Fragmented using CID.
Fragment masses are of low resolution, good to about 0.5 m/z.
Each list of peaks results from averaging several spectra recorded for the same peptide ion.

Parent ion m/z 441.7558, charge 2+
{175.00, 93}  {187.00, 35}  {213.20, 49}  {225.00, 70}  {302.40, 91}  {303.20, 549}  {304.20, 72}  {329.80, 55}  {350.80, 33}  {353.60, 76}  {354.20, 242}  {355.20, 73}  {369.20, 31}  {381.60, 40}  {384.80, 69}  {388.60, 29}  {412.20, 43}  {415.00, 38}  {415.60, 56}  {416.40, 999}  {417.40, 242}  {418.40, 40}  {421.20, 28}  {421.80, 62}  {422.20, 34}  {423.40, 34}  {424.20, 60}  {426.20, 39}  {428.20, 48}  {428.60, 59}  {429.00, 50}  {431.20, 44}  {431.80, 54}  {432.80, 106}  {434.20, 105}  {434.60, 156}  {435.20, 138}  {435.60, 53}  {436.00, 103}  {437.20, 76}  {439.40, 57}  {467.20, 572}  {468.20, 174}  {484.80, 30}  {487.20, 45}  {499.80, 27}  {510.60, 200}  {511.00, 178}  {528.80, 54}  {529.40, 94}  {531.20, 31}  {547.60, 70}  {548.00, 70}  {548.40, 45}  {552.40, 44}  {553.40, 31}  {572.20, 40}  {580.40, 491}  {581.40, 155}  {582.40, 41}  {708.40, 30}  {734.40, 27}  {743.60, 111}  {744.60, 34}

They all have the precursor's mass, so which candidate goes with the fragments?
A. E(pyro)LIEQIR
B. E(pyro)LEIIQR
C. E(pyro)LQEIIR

Answer: B
A count of matched b and y ions gives 6 for A, 10 for B and 5 for C.

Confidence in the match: 0.90
What each peak is: 175.00 (y1), 303.20 (y2), 416.40 (y3), 529.40 (y4), 225.00 (b2), 354.20 (b3), 467.20 (b4), 580.40 (b5), 708.40 (b6), 432.80 (p-H2O++), 355.20 (b3 M+1), 417.40 (y3 M+1), 468.20 (b4 M+1), 581.40 (b5 M+1)